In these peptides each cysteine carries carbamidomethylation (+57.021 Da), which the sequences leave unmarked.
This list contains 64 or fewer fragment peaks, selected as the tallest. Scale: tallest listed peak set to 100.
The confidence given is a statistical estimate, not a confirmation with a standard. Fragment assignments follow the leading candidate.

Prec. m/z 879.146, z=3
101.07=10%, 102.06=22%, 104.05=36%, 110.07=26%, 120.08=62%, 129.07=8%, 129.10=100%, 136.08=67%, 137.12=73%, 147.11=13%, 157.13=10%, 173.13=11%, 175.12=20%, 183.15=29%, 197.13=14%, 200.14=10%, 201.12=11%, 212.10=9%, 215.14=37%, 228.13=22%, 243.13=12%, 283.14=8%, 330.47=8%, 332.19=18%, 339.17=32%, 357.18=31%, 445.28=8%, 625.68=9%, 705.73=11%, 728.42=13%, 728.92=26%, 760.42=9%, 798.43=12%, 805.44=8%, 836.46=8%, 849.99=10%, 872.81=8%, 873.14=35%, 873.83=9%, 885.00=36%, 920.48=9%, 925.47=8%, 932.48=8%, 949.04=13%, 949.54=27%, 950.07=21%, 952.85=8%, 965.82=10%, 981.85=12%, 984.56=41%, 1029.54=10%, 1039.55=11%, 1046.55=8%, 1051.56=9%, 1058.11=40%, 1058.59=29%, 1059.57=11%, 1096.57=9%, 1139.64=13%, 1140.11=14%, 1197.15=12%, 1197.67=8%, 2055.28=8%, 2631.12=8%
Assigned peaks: y1-H2O 129.10; immonium Y 136.08; immonium F 120.08; y19++ 984.56; y20++ 1058.11; a2 215.14; y17++ 885.00; parent-NH3+++ 873.14; b3-H2O 339.17; b3 357.18; y18++ isotope 949.54; a1 102.06; internal-LN 228.13; y4 332.19; y14++ 728.42; y18++ 949.04; y21++ 1139.64; y1 147.11; b2 243.13; y2-NH3 201.12; y2-H2O 200.14; internal-GA-CO 101.07; parent-H2O+++ 872.81; y5 445.28; internal-GA 129.07
Proposed peptides: {"ELNYFAKALESPERPFLAILGGAK with an M+1 precursor": 0.90}
Modifications: none
Theoretical neutral mass: 2633.4217 Da
Share of listed intensity explained: 55%
Bond coverage: 10 of 23
Protein: Phosphoglycerate kinase 1 (PGK1, P00558)
Taxon: Homo sapiens
Observed mass: 2634.416 Da (M+1 peak)
Order not fixed by the main ion series: E1-L2, A8-E10, S11-I19, G21-A23

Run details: The material is from Homo sapiens. Recorded for this sample: material: cell lysate; method: SILAC, Q Exactive; silac pair: MCF-10A vs MCF-7. Cleavage enzyme: trypsin. Fragmentation technique: HCD.